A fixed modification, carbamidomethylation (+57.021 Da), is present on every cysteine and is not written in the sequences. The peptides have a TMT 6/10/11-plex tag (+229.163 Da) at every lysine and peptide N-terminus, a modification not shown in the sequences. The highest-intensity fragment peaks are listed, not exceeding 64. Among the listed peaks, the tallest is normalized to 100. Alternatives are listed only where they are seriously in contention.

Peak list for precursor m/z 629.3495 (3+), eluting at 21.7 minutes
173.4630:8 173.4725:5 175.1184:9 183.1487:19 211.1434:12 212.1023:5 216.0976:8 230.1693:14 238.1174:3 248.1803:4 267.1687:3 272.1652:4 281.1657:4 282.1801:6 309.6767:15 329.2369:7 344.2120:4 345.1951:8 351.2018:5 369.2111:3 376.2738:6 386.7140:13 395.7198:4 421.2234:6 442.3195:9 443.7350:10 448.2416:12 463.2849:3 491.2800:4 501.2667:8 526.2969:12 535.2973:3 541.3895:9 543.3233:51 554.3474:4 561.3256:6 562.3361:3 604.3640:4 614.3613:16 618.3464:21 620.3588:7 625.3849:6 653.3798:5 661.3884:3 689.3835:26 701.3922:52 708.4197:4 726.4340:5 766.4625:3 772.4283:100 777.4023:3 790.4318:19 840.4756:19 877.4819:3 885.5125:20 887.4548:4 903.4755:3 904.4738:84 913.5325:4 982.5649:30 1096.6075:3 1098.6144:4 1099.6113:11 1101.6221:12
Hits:
* AM[Oxidation]LGATNPLASAPGTIR (confident)
Modified residues: oxidation on M2; Precursor mass error: -1.5 ppm; Intensity explained: 76%; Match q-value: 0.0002; Residues whose order the peaks leave open: A1-M2, P13-I16
Identified fragments: 175.1184 is y1, 543.3233 is y5, 272.1652 is y5^2, 614.3613 is y6, 701.3922 is y7, 351.2018 is y7^2, 772.4283 is y8, 386.7140 is y8^2, 885.5125 is y9, 982.5649 is y10, 1096.6075 is y11, 448.2416 is b2, 561.3256 is b3, 618.3464 is b4, 689.3835 is b5, 790.4318 is b6, 904.4738 is b7, 526.2969 is y5-NH3, 554.3474 is b4-CH4SO, 625.3849 is b5-CH4SO, 726.4340 is b6-CH4SO, 840.4756 is b7-CH4SO, 887.4548 is b7-NH3, 661.3884 is a5, 183.1487 is int(PL-CO), 211.1434 is int(PL), 212.1023 is int(NP), 216.0976 is int(TN), 282.1801 is int(PLA), 369.2111 is int(PLAS), 230.1693 is cleaved tag

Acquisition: The sample material stems from Thermochaetoides thermophila. Sample details: strain: CGMCC 3.17990; material: mycelium; medium: CCM medium; time: 3 days growth; temperature: 30, 50 and 55 °C mixed in one TMT set; fraction: 9. Digest: trypsin. Instrument and fragmentation method: Q Exactive Plus, HCD.